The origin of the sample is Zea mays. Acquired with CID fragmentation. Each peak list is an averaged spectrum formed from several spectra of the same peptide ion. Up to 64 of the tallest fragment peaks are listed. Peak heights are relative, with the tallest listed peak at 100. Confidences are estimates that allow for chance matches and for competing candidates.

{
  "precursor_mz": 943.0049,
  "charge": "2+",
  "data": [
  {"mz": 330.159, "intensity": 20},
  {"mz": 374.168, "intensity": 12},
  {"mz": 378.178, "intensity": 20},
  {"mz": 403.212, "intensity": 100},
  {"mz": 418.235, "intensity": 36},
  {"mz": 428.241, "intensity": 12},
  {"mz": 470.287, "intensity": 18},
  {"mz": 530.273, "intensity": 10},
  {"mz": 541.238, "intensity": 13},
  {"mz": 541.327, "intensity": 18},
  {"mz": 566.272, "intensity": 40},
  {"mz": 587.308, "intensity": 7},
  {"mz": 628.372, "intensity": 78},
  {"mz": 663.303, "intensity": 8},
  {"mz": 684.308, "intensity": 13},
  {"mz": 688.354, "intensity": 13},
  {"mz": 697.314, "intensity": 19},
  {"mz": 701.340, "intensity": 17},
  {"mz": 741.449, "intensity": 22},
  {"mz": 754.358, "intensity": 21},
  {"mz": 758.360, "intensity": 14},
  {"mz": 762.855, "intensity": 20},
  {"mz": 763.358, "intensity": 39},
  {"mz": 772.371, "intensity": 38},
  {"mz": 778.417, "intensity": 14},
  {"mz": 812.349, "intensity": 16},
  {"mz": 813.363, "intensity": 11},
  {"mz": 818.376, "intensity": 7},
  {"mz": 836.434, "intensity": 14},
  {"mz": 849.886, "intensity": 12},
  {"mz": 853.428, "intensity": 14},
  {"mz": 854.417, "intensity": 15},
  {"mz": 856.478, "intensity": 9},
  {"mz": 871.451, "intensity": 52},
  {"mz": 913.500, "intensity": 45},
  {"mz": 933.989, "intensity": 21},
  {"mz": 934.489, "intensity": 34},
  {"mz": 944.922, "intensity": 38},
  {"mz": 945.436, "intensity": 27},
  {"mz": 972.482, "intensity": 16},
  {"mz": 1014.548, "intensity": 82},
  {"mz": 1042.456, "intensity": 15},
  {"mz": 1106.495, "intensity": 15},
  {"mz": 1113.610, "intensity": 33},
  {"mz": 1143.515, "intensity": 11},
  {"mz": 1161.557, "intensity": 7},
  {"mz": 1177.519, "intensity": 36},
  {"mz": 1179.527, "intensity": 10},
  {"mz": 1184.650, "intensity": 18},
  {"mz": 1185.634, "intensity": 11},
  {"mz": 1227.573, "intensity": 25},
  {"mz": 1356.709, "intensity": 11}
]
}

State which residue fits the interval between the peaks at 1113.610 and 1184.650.
It works out to 71.040, which fits alanine (A) (residue mass 71.037).

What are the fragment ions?
y4 (418.24) | y6 +PI (628.37) | y7 +L (741.45) | y8 +D (856.48) | y9 +G (913.50) | y10 +T (1014.55) | y11 +V (1113.61) | y12 +A (1184.65) | y16++ (778.42) | b3 +TLD (330.16) | b5 +IS (530.27) | b6 +G (587.31) | b7 +N (701.34) | b8 +A (772.37) | b9 +V (871.45) | b10 +T (972.48) | b7-NH3 (684.31) | b8-H2O (754.36) | b9-H2O (853.43) | b9-NH3 (854.42) | precursor-H2O++ (933.99) | precursor-NH3++ (934.49) | y12 isotope (1185.63)

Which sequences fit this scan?
* TLDISGNAVTGDLPIGVSR | 0.99

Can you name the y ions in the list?
y4, y6, y7, y8, y9, y10, y11, y12 and y16.

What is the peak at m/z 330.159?
The peak at m/z 330.159 is assigned to b3, which represents the first 3 residues (TLD), charge 1+.

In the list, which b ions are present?
b3, b5, b6, b7, b8, b9 and b10.